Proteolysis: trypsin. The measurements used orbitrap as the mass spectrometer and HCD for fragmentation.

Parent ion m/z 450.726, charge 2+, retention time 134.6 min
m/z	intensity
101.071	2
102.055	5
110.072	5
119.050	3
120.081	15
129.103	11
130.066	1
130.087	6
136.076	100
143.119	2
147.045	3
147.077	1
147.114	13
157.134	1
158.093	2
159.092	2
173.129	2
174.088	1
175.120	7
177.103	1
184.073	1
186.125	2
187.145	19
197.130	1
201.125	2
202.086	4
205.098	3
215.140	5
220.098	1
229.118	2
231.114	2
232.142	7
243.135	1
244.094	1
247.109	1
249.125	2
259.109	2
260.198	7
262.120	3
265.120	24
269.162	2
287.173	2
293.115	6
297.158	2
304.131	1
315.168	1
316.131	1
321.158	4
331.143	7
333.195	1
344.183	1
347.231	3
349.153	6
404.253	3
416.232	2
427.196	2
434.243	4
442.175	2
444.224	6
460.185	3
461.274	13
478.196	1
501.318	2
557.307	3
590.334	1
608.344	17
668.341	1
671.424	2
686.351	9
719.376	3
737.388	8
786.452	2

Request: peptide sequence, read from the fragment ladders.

With m/z 450.726 and charge 2+, the precursor has a neutral mass of 899.437 Da.

The y-ion series, read from the C-terminus, with a start of 19.018 (water plus a proton):
y1 147.114: +128.096 = K
y2 260.198: +113.084 = L/I
y3 347.231: +87.033 = S
y4 404.253: +57.022 = G
y5 461.274: +57.021 = G
y6 608.344: +147.070 = F
y7 737.388: +129.044 = E
Going from the last y ion to the whole peptide (MH+): 163.06 = Y

The peptide matched here is YEFGGSIK; its mass is calculated as 899.439 Da. The steps do not tell L from I, so the letters chosen there are not shown by the ladders.

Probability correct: 99%
Fragment ions:
102.055	imm. E
120.081	imm. F
129.103	y1-H2O
130.087	y1-NH3
136.076	imm. Y
147.114	y1
173.129	int(SI-CO)
177.103	int(FG-CO)
201.125	int(SI)
205.098	int(FG)
260.198	y2
262.120	int(FGG)
265.120	a2
293.115	b2
315.168	int(GGSI)
347.231	y3
349.153	int(FGGS)
404.253	y4
461.274	y5
590.334	y6-H2O
608.344	y6
719.376	y7-H2O
737.388	y7